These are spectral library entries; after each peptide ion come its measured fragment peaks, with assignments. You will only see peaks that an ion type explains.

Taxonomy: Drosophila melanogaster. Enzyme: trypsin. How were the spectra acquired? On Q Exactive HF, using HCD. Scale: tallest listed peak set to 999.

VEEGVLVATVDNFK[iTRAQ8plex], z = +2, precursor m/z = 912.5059
  102.055 : 201 Imm-E
  201.123 : 679 a2
  229.118 : 999 b2
  268.127 : 147 int EGV-H2O
  270.181 : 326 int GVL
  286.139 : 696 int EGV
  298.102 : 200 int EEG-H2O
  305.209 : 277 cleaved tag
  316.113 : 436 int EEG
  358.160 : 200 b3
  387.186 : 296 a4
  397.170 : 397 b4-H2O
  399.221 : 222 int EGVL
  415.181 : 660 b4
  451.314 : 957 y1
  486.255 : 360 a5
  514.252 : 238 b5
  598.383 : 303 y2
  627.332 : 166 b6
  712.425 : 491 y3
  827.451 : 348 y4
  926.516 : 173 y5
  1027.566 : 300 y6
  1098.611 : 412 y7
  1197.663 : 217 y8
  1310.754 : 137 y9
Estimated confidence: 99%

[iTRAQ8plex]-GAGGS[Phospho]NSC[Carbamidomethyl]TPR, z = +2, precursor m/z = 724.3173
  112.086 : 552 Imm-R-NH3
  133.042 : 90 Imm-C(cam)
  158.091 : 89 y1-NH3
  175.118 : 928 y1
  255.143 : 934 y2-NH3
  272.171 : 884 y2
  362.227 : 999 b1
  373.218 : 119 y3
  405.269 : 336 a2
  433.264 : 460 b2
  490.282 : 94 b3
  616.331 : 111 b5-H3PO4
  620.277 : 915 y5
  675.323 : 702 parent-H3PO4++
  675.821 : 835 parent-H3PO4++ isotope
  734.316 : 135 y6
Estimated confidence: 99%

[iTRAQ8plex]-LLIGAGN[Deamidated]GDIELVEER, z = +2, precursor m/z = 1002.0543
  102.055 : 81 Imm-E
  112.087 : 79 Imm-R-NH3
  158.092 : 117 y1-NH3
  175.119 : 548 y1
  304.161 : 320 y2
  305.209 : 280 cleaved tag
  390.297 : 177 a1
  418.293 : 999 b1
  503.382 : 118 a2
  531.377 : 462 b2
  644.460 : 171 b3
  645.357 : 72 y5
  887.477 : 207 y7
  1059.531 : 361 y9
  1359.633 : 170 y13
  1472.738 : 53 y14
Estimated confidence: 98%

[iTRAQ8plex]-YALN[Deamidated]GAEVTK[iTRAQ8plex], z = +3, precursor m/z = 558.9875
  102.055 : 537 Imm-E
  136.075 : 279 Imm-Y
  244.091 : 58 int N[Deamidated]GA
  305.208 : 399 cleaved tag
  373.133 : 62 int N[Deamidated]GAE
  440.274 : 128 a1
  451.313 : 905 y1
  468.271 : 887 b1
  511.312 : 177 a2
  539.307 : 788 b2
  552.361 : 999 y2
  651.427 : 261 y3
  652.387 : 345 b3
  767.418 : 176 b4
  824.446 : 355 b5
  895.476 : 142 b6
  1024.526 : 252 b7
Estimated confidence: 99%

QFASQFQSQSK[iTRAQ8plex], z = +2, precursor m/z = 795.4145
  101.070 : 819 a1
  248.137 : 999 a2
  258.122 : 458 b2-H2O
  259.106 : 379 b2-NH3
  276.132 : 809 b2
  305.207 : 407 cleaved tag
  329.156 : 272 b3-H2O
  330.143 : 694 b3-NH3
  347.169 : 515 b3
  416.187 : 280 b4-H2O
  434.197 : 142 b4
  451.312 : 778 y1
  538.342 : 736 y2
  753.429 : 470 y4
  864.457 : 128 y5-NH3
  881.484 : 271 y5
  1028.549 : 316 y6
Estimated confidence: 99%

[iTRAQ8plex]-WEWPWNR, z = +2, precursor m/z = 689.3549
  102.055 : 356 Imm-E
  112.087 : 240 Imm-R-NH3
  158.092 : 204 y1-NH3
  159.091 : 522 Imm-W
  175.119 : 999 y1
  272.134 : 232 y2-NH3
  305.210 : 462 cleaved tag
  398.180 : 162 int PWN
  463.293 : 93 a1
  491.289 : 248 b1
  555.267 : 530 y4-NH3
  572.293 : 641 y4
  620.330 : 367 b2
  758.373 : 579 y5
  887.413 : 290 y6
Estimated confidence: 95%